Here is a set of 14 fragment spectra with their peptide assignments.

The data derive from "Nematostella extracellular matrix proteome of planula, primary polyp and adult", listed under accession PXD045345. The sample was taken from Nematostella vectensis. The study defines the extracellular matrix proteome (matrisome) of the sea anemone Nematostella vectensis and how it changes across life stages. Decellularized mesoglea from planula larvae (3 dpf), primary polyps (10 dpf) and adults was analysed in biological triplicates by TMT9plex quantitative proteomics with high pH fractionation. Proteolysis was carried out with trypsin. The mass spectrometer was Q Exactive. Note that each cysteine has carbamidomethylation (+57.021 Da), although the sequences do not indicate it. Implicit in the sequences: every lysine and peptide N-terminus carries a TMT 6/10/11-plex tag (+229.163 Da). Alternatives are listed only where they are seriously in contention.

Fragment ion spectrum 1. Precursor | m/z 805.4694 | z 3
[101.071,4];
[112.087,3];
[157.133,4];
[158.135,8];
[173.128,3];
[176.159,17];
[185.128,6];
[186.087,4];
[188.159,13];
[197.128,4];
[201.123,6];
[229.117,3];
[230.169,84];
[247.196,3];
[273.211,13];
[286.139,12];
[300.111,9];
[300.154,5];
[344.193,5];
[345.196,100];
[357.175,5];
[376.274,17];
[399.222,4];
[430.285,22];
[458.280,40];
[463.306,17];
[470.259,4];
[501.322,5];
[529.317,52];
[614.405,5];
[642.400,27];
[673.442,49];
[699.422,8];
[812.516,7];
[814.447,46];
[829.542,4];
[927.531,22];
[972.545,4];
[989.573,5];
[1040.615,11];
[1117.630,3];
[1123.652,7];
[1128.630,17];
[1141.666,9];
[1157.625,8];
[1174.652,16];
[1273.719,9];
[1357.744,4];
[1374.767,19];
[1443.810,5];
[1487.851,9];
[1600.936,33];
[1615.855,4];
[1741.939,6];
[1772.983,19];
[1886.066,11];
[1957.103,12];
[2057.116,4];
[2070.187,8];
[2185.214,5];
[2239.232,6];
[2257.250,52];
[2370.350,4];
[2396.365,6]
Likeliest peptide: DIALGDLITVGQCRPLSK [confident, 99%]
Formula: C100[13C]8H186N26[15N]2O31S
Bond coverage: 16 of 17
Neutral mass: 2413.386 Da
Matched peaks: 345.20: b1, 230.17: cleaved tag, 529.32: b3, 673.44: y4, 814.45: b6, 458.28: b2, 1600.94: y12, 642.40: b4, 927.53: b7, 430.29: a2, 1772.98: y14, 1374.77: y10, 376.27: y1, 463.31: y2, 1174.65: y8, 1957.10: y16, 286.14: internal LGD, 1040.62: b8, 1886.07: y15, 1141.67: b9, 1487.85: y11, 1273.72: y9, 1157.63: y8-17, 2070.19: y17, 699.42: b5, 1123.65: b9-18, 812.52: y5-17, 201.12: internal TV, 185.13: internal IA, 1741.94: b14, 501.32: a3, 357.18: internal ALGD, 614.41: a4, 989.57: y6, 972.55: y6-17, 829.54: y5, 1357.74: y10-17, 101.07: immonium Q, 186.09: internal GQ, 157.13: internal IA-28, 399.22: internal LGDL, 173.13: internal TV-28, 112.09: immonium R-17, 1117.63: y7, 229.12: internal DL

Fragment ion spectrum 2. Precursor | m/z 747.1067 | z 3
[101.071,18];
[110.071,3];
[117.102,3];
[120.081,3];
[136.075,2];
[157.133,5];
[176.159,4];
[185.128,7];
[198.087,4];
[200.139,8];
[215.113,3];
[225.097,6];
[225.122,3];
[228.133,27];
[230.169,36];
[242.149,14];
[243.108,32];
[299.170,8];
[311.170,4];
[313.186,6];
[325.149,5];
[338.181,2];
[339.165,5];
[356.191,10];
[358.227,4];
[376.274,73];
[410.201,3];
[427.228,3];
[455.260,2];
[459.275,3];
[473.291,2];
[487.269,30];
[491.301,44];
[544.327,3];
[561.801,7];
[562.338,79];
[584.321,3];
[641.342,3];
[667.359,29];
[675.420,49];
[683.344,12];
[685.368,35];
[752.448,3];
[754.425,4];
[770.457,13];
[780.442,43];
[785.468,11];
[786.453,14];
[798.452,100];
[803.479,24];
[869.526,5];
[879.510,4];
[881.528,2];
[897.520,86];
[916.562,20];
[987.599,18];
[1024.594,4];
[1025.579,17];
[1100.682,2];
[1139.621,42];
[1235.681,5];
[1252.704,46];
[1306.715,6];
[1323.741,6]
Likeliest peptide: GAEPTLVQNLALQLADK [confident, 99%]
Formula: C94[13C]8H173N23[15N]2O30
Bond coverage: 15 of 16
Neutral mass: 2238.298 Da
Matched peaks: 798.45: b6, 897.52: b7, 562.34: y3, 376.27: y1, 675.42: y4, 1252.70: b10, 491.30: y2, 780.44: b6-18, 1139.62: b9, 230.17: cleaved tag, 685.37: b5, 243.11: internal QN, 487.27: b3, 667.36: b5-18, 228.13: internal VQ, 803.48: y5, 916.56: y6, 101.07: immonium Q, 987.60: y7, 1025.58: b8, 786.45: y5-17, 242.15: internal LQ, 770.46: a6, 785.47: y5-18, 356.19: internal QNL, 200.14: internal VQ-28, 299.17: internal NLA, 185.13: internal LA, 1306.72: b11-17, 313.19: internal ALQ, 1323.74: b11, 869.53: a7, 1235.68: b10-17, 157.13: internal LA-28, 358.23: b2, 879.51: b7-18, 215.11: internal QN-28, 584.32: b4, 427.23: internal QNLA, 459.28: a3, 544.33: y3-18, 455.26: internal LVQN, 473.29: y2-18, 1100.68: y8

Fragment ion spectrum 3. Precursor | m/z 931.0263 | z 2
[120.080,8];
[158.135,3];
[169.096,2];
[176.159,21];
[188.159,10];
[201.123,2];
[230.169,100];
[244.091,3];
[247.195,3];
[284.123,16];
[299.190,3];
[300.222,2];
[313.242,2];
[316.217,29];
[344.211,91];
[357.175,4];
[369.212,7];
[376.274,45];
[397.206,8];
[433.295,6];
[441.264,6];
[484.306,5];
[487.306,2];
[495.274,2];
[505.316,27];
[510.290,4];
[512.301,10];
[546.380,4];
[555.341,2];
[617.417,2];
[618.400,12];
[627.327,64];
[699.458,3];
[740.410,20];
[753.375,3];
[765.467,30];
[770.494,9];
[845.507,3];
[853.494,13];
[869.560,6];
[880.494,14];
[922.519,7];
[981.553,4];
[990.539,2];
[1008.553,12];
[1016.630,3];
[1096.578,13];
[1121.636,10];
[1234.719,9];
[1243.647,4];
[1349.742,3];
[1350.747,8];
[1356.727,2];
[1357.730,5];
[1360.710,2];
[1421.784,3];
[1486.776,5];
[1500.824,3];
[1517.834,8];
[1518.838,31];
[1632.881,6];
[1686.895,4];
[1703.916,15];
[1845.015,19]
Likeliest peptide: NPADILQDFIEK [confident, 99%]
Formula: C79[13C]8H139N17[15N]2O25
Bond coverage: 11 of 11
Neutral mass: 1860.038 Da
Matched peaks: 230.17: cleaved tag, 344.21: b1, 627.33: b4, 376.27: y1, 765.47: y4, 316.22: a1, 505.32: y2, 740.41: b5, 284.12: internal PAD, 880.49: y5, 1096.58: b8, 853.49: b6, 618.40: y3, 1008.55: y6, 1121.64: y7, 512.30: b3, 1234.72: y8, 120.08: immonium F, 1517.83: y11, 397.21: internal PADI, 441.26: b2, 484.31: a3, 981.55: b7, 1243.65: b9, 357.18: internal LQD, 510.29: internal PADIL, 244.09: internal QD, 1349.74: y9, 495.27: b3-17, 169.10: internal PA, 990.54: y6-18, 487.31: y2-18, 1356.73: b10

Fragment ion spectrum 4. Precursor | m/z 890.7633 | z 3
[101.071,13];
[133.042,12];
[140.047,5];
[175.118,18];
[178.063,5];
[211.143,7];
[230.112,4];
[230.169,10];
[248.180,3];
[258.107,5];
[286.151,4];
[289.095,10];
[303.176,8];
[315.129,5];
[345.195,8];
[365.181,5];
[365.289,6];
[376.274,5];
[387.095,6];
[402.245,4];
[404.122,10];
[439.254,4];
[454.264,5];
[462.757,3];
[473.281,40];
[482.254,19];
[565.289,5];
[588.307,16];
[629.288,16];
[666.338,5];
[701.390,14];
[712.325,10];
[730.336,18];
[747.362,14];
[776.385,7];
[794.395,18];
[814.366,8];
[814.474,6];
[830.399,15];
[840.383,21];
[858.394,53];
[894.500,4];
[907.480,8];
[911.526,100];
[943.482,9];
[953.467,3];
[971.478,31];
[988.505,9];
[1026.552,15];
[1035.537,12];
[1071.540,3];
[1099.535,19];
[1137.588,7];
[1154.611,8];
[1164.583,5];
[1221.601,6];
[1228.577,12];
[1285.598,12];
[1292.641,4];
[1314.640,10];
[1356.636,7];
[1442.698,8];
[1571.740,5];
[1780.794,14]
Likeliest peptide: DHM[Oxidation]TQLQEGACQDPLLDAVQR [confident, 99%]
Formula: C107[13C]4H181N32[15N]O39S2
Bond coverage: 20 of 20
Neutral mass: 2669.268 Da
Matched peaks: 911.53: y8, 858.39: b5, 473.28: y4, 971.48: b6, 840.38: b5-18, 482.25: b2, 1099.54: b7, 794.40: b5-64, 175.12: y1, 730.34: b4, 629.29: b3, 588.31: y5, 830.40: a5, 1026.55: y9, 701.39: y6, 101.07: immonium Q, 1285.60: b9, 1228.58: b8, 1035.54: b7-64, 133.04: immonium C(cam), 712.33: b4-18, 1314.64: y11, 289.10: internal CQ, 230.17: cleaved tag, 404.12: internal CQD, 943.48: a6, 907.48: b6-64, 1154.61: y10, 303.18: y2, 1442.70: y13, 345.20: b1, 1356.64: b10, 1137.59: y10-17, 211.14: internal PL, 814.47: y7, 1221.60: b9-64, 315.13: internal QEG, 1164.58: b8-64, 258.11: internal QE, 1571.74: y14, 565.29: b3-64, 666.34: b4-64, 286.15: y2-17, 402.25: y3, 439.25: internal DPLL, 230.11: internal TQ, 894.50: y8-17, 1292.64: b10-64, 1071.54: a7, 953.47: b6-18

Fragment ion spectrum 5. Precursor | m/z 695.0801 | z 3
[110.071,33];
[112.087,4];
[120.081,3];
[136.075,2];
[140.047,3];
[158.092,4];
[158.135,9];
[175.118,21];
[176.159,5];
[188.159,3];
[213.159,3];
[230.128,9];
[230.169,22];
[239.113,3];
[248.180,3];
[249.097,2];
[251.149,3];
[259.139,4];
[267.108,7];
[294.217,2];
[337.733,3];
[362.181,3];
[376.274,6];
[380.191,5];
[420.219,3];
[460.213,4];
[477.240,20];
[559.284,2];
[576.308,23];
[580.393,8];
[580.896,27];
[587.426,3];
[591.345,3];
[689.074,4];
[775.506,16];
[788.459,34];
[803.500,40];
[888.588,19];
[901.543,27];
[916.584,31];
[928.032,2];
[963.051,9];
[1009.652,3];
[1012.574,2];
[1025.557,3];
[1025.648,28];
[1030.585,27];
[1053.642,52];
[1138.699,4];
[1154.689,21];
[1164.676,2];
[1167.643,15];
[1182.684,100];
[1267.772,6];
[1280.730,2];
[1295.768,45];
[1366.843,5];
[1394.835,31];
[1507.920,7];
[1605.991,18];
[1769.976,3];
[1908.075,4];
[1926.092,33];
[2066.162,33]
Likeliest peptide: KSEIHEIVLVGGSTR [confident, 99%]
Formula: C86[13C]8H161N23[15N]2O27
Bond coverage: 12 of 14
Neutral mass: 2082.218 Da
Matched peaks: 1182.68: b6, 1053.64: b5, 1295.77: b7, 803.50: b3, 788.46: y8, 110.07: immonium H, 1394.84: b8, 916.58: b4, 1025.65: a5, 901.54: y9, 1030.59: y10, 576.31: y6, 230.17: cleaved tag, 175.12: y1, 1154.69: a6, 477.24: y5, 888.59: a4, 775.51: a3, 1167.64: y11, 267.11: internal HE, 1507.92: b9, 1267.77: a7, 1366.84: a8, 380.19: internal EIH, 460.21: y5-17, 158.09: y1-17, 259.14: y2-17, 112.09: immonium R-17, 689.07: prec-18^3, 587.43: b1, 420.22: y4, 213.16: internal IV, 251.15: internal IH, 337.73: b2^2, 362.18: internal EIH-18, 239.11: internal HE-28, 1280.73: y12, 559.28: y6-17, 1012.57: y10-18, 294.22: b1^2, 249.10: internal HE-18, 1164.68: b6-18

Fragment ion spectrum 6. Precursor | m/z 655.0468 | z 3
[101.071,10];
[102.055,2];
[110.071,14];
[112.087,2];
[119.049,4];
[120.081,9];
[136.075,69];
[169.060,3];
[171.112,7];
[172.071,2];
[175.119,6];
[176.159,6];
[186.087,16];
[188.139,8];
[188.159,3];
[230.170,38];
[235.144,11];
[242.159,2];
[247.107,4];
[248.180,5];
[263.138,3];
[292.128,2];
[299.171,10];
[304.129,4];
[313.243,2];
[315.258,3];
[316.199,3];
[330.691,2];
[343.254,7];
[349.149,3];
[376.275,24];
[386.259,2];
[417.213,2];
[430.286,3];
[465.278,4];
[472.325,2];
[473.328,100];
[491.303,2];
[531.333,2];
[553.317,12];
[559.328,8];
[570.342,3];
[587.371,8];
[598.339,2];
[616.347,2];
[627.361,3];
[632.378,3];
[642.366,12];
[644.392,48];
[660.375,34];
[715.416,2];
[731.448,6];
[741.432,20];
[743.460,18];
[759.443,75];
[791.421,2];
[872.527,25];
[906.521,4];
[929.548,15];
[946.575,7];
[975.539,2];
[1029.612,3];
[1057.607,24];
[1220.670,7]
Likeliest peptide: LSETVLGQYVGNPK [confident, 99%]
Formula: C83[13C]8H149N19[15N]2O26
Bond coverage: 13 of 13
Neutral mass: 1962.119 Da
Matched peaks: 473.33: y2, 759.44: b5, 136.08: immonium Y, 644.39: y4, 230.17: cleaved tag, 660.38: b4, 872.53: b6, 1057.61: b8, 376.28: y1, 741.43: b5-18, 743.46: y5, 186.09: internal GQ, 929.55: b7, 642.37: b4-18, 235.14: internal YV-28, 299.17: internal LGQ, 101.07: immonium Q, 559.33: b3, 587.37: y3, 1220.67: b9, 171.11: internal LG, 343.25: b1, 731.45: a5, 906.52: y6, 349.15: internal GQY, 627.36: y4-17, 1029.61: a8, 263.14: internal YV, 315.26: a1, 570.34: y3-17, 430.29: b2, 632.38: a4, 531.33: a3, 102.06: immonium E, 292.13: internal QY, 172.07: internal GN

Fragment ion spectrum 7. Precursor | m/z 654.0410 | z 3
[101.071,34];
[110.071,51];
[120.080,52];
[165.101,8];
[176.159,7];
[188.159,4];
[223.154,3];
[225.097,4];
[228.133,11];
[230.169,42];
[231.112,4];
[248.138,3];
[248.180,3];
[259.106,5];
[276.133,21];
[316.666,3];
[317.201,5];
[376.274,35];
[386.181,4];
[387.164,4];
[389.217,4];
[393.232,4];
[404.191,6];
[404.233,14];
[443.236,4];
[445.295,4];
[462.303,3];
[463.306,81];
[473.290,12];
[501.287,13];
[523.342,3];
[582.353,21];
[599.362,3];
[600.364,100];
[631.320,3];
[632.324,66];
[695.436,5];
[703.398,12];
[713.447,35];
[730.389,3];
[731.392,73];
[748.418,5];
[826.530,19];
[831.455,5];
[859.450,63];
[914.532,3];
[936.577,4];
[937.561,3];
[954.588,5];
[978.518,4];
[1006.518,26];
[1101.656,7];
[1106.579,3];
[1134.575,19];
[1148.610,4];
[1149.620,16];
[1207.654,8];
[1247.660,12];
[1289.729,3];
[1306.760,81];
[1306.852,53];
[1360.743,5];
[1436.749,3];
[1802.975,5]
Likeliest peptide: SSPMVQFQLLHSK [confident, 99%]
Formula: C83[13C]8H148N20[15N]2O23S
Bond coverage: 12 of 12
Neutral mass: 1959.101 Da
Matched peaks: 600.36: y3, 463.31: y2, 731.39: b5, 632.32: b4, 859.45: b6, 120.08: immonium F, 110.07: immonium H, 230.17: cleaved tag, 713.45: y4, 376.27: y1, 101.07: immonium Q, 1006.52: b7, 582.35: y3-18, 276.13: internal QF, 826.53: y5, 1134.58: b8, 404.23: b2, 501.29: b3, 1247.66: b9, 703.40: a5, 473.29: a3, 228.13: internal VQ, 1101.66: y7, 404.19: internal QFQ, 954.59: y6, 695.44: y4-18, 317.20: b1, 831.46: a6, 1360.74: b10, 225.10: internal HS, 978.52: a7, 936.58: y6-18, 445.30: y2-18, 389.22: internal FQL, 937.56: y6-17, 248.14: internal QF-28, 1106.58: a8, 223.15: y2-18^2

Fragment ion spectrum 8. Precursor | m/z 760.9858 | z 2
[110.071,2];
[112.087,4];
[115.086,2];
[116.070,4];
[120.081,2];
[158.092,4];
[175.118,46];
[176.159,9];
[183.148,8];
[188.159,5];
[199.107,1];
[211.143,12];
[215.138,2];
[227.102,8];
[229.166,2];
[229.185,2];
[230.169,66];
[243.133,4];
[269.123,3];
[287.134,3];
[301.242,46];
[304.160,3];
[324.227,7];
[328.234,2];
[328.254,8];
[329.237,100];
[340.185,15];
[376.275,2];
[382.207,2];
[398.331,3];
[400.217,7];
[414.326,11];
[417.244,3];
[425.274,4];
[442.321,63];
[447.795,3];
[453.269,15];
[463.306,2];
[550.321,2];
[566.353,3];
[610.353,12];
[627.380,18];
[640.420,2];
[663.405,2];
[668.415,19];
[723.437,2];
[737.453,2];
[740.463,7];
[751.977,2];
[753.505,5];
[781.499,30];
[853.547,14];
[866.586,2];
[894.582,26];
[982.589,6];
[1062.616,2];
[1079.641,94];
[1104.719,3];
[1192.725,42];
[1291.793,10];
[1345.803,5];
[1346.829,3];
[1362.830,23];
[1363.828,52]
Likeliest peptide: VLPEIIPILER [confident, 99%]
Formula: C69[13C]4H126N15[15N]O18
Bond coverage: 9 of 10
Neutral mass: 1519.957 Da
Matched peaks: 329.24: b1, 1079.64: y9, 230.17: cleaved tag, 442.32: b2, 301.24: a1, 175.12: y1, 1192.73: y10, 781.50: b5, 894.58: b6, 668.42: b4, 627.38: y5, 340.19: internal LPE, 453.27: internal LPEI, 853.55: y7, 610.35: y5-17, 211.14: internal LP, 414.33: a2, 183.15: internal LP-28, 227.10: internal PE, 740.46: y6, 400.22: y3-17, 324.23: internal IIP, 982.59: y8, 753.51: a5, 243.13: internal EI, 112.09: immonium R-17, 158.09: y1-17, 304.16: y2, 417.24: y3, 287.13: y2-17, 1104.72: b8, 723.44: y6-17, 215.14: internal EI-28, 640.42: a4, 663.41: internal PEIIPI, 866.59: a6, 1062.62: y9-17, 550.32: internal PEIIP, 751.98: prec-18^2, 199.11: internal PE-28

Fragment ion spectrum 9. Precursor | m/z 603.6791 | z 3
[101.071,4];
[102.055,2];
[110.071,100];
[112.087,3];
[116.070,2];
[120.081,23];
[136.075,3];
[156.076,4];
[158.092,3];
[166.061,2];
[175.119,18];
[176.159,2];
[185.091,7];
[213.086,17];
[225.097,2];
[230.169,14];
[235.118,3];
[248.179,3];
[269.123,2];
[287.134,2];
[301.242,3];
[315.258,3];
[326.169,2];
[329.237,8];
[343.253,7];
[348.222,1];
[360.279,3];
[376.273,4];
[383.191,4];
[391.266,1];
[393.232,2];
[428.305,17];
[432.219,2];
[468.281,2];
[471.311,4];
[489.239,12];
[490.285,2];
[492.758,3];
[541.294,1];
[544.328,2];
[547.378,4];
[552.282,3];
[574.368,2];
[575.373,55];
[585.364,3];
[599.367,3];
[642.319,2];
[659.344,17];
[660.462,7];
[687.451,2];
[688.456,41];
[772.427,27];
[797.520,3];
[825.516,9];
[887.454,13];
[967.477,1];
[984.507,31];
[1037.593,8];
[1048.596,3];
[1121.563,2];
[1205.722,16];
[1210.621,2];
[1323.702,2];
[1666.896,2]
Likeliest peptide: VVFIHPDLGIGGAER [confident, 99%]
Formula: C80[13C]4H134N21[15N]O22
Bond coverage: 11 of 14
Neutral mass: 1808.015 Da
Matched peaks: 110.07: immonium H, 575.37: b3, 688.46: b4, 984.51: y10, 772.43: y8, 120.08: immonium F, 175.12: y1, 213.09: internal PD, 659.34: y7, 428.31: b2, 230.17: cleaved tag, 887.45: y9, 489.24: y5, 825.52: b5, 1037.59: b7, 329.24: b1, 185.09: internal PD-28, 660.46: a4, 383.19: internal PDLG, 547.38: a3, 301.24: a1, 797.52: a5, 112.09: immonium R-17, 552.28: y11-18^2, 492.76: y10^2, 158.09: y1-17, 235.12: internal HP, 326.17: internal PDL, 102.06: immonium E, 432.22: y4, 287.13: y2-17, 1121.56: y11, 642.32: y7-17, 967.48: y10-17

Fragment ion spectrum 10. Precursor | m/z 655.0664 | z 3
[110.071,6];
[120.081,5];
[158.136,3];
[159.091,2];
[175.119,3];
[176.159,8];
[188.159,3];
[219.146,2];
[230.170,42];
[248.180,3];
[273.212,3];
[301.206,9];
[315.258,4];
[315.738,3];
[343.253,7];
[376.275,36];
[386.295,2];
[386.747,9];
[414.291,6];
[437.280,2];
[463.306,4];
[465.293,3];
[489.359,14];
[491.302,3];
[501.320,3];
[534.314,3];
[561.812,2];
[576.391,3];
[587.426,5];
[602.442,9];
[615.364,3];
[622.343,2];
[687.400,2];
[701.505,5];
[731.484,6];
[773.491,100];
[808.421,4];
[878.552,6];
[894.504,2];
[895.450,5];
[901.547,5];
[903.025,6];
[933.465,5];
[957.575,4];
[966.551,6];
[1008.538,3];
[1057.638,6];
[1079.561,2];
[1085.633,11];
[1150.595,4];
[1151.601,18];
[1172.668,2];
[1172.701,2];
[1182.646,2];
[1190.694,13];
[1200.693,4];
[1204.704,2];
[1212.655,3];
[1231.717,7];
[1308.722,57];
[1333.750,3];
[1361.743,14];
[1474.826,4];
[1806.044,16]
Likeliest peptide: KADPSQFELLK [confident, 99%]
Formula: C82[13C]12H154N17[15N]3O24
Bond coverage: 8 of 10
Neutral mass: 1962.177 Da
Matched peaks: 773.49: b3, 230.17: cleaved tag, 376.28: y1, 489.36: y2, 1361.74: b8, 1190.69: y8, 1085.63: b6, 602.44: y3, 731.48: y4, 878.55: y5, 1057.64: a6, 120.08: immonium F, 587.43: b1, 957.58: b5, 1474.83: b9, 534.31: b6-18^2, 1333.75: a8

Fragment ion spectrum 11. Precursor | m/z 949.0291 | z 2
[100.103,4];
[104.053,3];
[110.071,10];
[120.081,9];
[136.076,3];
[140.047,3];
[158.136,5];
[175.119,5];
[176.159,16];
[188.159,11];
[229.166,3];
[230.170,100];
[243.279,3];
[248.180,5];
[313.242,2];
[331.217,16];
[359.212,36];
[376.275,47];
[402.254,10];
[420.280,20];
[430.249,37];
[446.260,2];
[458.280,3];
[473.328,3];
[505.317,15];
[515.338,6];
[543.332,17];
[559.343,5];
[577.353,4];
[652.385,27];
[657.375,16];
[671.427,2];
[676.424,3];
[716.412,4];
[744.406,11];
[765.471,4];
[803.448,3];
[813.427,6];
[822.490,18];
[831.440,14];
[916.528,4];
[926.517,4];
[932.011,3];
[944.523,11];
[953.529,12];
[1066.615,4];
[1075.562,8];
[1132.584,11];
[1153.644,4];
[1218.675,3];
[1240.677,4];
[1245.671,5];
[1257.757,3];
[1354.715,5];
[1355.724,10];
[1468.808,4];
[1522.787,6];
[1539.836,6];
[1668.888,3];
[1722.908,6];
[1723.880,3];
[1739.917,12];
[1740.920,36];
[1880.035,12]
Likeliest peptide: EALNSSLMGIFEK [confident, 99%]
Formula: C79[13C]8H143N17[15N]2O25S
Bond coverage: 12 of 12
Neutral mass: 1896.044 Da
Matched peaks: 230.17: cleaved tag, 376.28: y1, 430.25: b2, 359.21: b1, 652.39: y3, 822.49: y5, 543.33: b3, 331.22: a1, 657.38: b4, 505.32: y2, 831.44: b6, 953.53: y6, 944.52: b7, 1132.58: b9, 744.41: b5, 402.25: a2, 120.08: immonium F, 1075.56: b8, 813.43: b6-18, 515.34: a3, 1245.67: b10, 1354.72: y10, 1066.62: y7, 1240.68: y9, 765.47: y4, 1153.64: y8, 926.52: b7-18, 716.41: a5, 916.53: a7, 803.45: a6, 104.05: immonium M

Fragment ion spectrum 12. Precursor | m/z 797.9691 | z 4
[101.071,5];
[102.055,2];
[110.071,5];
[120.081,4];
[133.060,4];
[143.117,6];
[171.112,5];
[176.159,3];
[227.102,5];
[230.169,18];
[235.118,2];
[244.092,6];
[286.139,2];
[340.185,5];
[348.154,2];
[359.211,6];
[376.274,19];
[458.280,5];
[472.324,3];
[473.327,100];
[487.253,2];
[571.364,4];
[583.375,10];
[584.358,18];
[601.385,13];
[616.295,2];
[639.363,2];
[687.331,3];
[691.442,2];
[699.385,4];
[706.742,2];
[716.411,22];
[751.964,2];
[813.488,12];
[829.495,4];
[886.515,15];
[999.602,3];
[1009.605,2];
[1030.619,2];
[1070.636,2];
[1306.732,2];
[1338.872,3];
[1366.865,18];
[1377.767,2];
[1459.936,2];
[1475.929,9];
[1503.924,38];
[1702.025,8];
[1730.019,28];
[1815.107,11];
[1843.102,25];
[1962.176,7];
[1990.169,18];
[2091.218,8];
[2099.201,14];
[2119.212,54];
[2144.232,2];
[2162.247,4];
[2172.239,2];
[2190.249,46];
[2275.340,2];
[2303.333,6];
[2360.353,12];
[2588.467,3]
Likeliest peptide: EVIELPVKHPELFEALGIDQPK [confident, 99%]
Formula: C140[13C]12H245N30[15N]3O40
Bond coverage: 18 of 21
Neutral mass: 3187.847 Da
Matched peaks: 473.33: y2, 2119.21: b14, 2190.25: b15, 1503.92: b9, 1730.02: b11, 1843.10: b12, 716.41: y4, 376.27: y1, 1990.17: b13, 1366.87: b8, 584.36: y3-17, 230.17: cleaved tag, 886.52: y6, 601.39: y3, 813.49: b5, 2360.35: b17, 1815.11: a12, 583.38: y3-18, 1475.93: a9, 1702.03: a11, 2091.22: a14, 1962.18: a13, 244.09: internal DQ, 2303.33: b16, 143.12: internal LG-28, 359.21: b1, 340.19: internal ELP, 458.28: b2, 110.07: immonium H, 101.07: immonium Q, 171.11: internal LG, 227.10: internal PE, 829.50: y5, 571.36: b3, 699.39: y4-17, 120.08: immonium F, 2162.25: y15-18, 2588.47: b19, 999.60: y7, 687.33: internal PELFEA, 1338.87: a8, 616.30: internal PELFE, 2275.34: a16, 2172.24: b15-18, 286.14: internal GID, 691.44: internal PVKH, 348.15: internal FEA, 235.12: internal HP, 1070.64: y8, 102.06: immonium E, 487.25: internal PELF, 1009.61: b7

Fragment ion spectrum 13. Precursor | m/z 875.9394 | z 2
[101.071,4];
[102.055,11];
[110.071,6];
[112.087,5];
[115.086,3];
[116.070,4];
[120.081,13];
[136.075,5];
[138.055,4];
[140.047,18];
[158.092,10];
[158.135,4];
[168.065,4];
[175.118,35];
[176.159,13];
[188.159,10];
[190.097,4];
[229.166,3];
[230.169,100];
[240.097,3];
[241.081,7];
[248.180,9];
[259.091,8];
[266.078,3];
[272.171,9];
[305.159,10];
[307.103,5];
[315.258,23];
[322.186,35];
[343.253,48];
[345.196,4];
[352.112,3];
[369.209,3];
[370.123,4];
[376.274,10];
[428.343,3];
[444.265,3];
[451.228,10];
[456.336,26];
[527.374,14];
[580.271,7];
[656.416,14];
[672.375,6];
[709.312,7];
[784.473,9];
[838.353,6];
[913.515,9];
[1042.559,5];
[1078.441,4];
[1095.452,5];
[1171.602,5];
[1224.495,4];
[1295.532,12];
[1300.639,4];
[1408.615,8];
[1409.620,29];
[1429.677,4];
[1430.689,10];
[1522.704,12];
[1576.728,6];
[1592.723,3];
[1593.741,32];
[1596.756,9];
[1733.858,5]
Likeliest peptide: LLAEQEEEEEFR [confident, 99%]
Formula: C73[13C]4H120N17[15N]O28
Bond coverage: 11 of 11
Neutral mass: 1749.864 Da
Matched peaks: 230.17: cleaved tag, 343.25: b1, 175.12: y1, 322.19: y2, 456.34: b2, 315.26: a1, 656.42: b4, 527.37: b3, 120.08: immonium F, 1295.53: y10, 102.06: immonium E, 305.16: y2-17, 158.09: y1-17, 451.23: y3, 913.52: b6, 784.47: b5, 1408.62: y11, 259.09: internal EE, 580.27: y4, 709.31: y5, 241.08: internal EE-18, 838.35: y6, 1171.60: b8, 1095.45: y8, 1042.56: b7, 112.09: immonium R-17, 1224.50: y9, 1429.68: b10, 1300.64: b9, 101.07: immonium Q, 428.34: a2

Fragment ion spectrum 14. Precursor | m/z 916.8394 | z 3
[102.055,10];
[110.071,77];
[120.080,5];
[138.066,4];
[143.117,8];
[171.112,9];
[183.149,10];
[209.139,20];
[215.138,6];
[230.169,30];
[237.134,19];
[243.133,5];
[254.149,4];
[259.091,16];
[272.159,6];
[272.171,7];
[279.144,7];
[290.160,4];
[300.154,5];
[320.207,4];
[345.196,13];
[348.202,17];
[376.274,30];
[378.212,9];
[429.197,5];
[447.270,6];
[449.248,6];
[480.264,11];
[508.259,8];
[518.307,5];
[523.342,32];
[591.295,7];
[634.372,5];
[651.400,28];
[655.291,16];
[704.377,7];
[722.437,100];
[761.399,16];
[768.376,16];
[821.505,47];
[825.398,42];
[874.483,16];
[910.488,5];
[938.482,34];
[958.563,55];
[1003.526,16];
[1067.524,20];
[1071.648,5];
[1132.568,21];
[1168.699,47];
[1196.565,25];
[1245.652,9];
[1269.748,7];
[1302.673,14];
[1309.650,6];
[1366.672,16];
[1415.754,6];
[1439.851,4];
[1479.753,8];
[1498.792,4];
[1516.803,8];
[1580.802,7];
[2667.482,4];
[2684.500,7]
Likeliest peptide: DYM[Oxidation]LGIEELGLTPIHVAQFK [confident, 99%]
Formula: C121[13C]8H204N26[15N]2O35S
Bond coverage: 19 of 19
Neutral mass: 2747.496 Da
Matched peaks: 722.44: y4, 110.07: immonium H, 958.56: y6, 821.51: y5, 1168.70: y8, 825.40: b5, 938.48: b6, 523.34: y2, 230.17: cleaved tag, 376.27: y1, 651.40: y3, 1196.57: b8, 1132.57: b8-64, 1067.52: b7, 209.14: internal HV-28, 237.13: internal HV, 348.20: internal PIH, 1003.53: b7-64, 768.38: b4, 874.48: b6-64, 655.29: b3, 259.09: internal EE, 1366.67: b10, 761.40: b5-64, 1302.67: b10-64, 345.20: b1, 480.26: a2, 102.06: immonium E, 171.11: internal LG, 1245.65: b9-64, 1479.75: b11, 508.26: b2, 1516.80: b12-64, 143.12: internal LG-28, 1580.80: b12, 704.38: b4-64, 591.30: b3-64, 1269.75: y9, 1309.65: b9, 272.16: internal GLT, 1415.75: b11-64, 447.27: internal PIHV, 449.25: internal TPIH, 215.14: internal LT, 300.15: internal GIE, 1071.65: y7, 634.37: y3-17, 910.49: a6, 429.20: internal GIEE, 243.13: internal IE, 518.31: internal PIHVA, 120.08: immonium F, 1439.85: y11, 254.15: internal GLT-18